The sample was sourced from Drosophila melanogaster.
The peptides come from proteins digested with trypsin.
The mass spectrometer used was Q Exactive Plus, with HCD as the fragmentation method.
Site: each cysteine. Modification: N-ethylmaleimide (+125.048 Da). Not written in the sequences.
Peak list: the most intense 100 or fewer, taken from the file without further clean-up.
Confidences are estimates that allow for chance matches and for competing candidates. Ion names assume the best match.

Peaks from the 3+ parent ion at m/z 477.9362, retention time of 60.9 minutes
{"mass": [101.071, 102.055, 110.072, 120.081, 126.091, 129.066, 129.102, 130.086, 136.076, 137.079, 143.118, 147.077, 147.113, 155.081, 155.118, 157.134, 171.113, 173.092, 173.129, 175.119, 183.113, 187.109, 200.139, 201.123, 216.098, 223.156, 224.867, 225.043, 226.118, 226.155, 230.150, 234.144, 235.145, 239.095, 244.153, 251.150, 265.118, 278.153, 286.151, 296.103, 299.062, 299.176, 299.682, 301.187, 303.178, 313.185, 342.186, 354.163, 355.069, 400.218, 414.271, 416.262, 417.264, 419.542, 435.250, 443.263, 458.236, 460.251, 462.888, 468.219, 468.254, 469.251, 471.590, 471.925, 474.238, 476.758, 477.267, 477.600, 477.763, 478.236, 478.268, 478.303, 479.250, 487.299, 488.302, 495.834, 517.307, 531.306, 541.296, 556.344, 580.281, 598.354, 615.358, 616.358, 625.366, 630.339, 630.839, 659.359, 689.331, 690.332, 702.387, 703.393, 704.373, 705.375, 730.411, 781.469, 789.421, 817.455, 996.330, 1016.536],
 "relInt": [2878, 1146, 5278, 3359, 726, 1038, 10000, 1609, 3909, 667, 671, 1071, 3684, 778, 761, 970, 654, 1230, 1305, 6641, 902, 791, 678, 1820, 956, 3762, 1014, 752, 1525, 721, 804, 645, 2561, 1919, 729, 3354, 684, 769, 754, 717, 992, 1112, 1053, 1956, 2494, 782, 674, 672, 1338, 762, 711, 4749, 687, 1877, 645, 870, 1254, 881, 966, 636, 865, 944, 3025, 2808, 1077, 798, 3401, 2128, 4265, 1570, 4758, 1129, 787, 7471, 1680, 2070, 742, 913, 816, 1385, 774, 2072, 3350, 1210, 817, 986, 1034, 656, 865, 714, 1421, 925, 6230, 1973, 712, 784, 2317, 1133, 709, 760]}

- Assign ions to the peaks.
  175.119 is y1 +R | 303.178 is y2 +Q | 416.262 is y3 +I | 487.299 is y4 +A | 244.153 is y4^2 | 615.358 is y5 +Q | 702.387 is y6 +S | 789.421 is y7 +S | 230.150 is b2 +TK | 443.263 is b4 +VN | 556.344 is b5 +L | 730.411 is b7 +SS | 1016.536 is b10 +SQA | 286.151 is y2-NH3 | 625.366 is b6-H2O | 313.185 is b6-H2O^2 | 400.218 is b8-H2O^2 | 101.071 is immonium Q | 417.264 is y3 iso1 | 488.302 is y4 iso1 | 616.358 is y5 iso1 | 703.393 is y6 iso1

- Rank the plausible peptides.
  TKVNLSSSQAIQR, 99%

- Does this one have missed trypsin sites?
  The missed-cleavage count is 1, with no cut after K2.

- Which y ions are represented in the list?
  y1, y2, y3, y4, y5, y6 and y7.